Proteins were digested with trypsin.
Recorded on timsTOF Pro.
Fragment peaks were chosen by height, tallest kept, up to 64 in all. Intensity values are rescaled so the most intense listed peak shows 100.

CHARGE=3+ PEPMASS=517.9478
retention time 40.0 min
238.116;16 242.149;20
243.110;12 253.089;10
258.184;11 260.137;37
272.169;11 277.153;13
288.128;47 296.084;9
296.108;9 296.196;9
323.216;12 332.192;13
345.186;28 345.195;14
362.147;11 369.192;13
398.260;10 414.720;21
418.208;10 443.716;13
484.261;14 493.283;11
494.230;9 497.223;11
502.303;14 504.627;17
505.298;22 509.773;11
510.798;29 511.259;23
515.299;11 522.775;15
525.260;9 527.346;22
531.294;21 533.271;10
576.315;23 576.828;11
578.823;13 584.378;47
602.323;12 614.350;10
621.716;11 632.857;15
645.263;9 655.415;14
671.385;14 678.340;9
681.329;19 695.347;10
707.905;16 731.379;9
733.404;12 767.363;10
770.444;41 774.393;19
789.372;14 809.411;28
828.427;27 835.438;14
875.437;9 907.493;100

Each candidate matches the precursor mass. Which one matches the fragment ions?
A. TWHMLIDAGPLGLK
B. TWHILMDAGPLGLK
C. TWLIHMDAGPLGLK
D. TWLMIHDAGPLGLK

D. b and y ions matched to peaks: 5 for A, 5 for B, 6 for C and 8 for D.

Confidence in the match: very strong
Peak assignments:
- 260.137: a2
- 510.798: y10^2
- 527.346: y5
- 576.315: y11^2
- 584.378: y6
- 632.857: y12^2
- 655.415: y7
- 770.444: y8
- 907.493: y9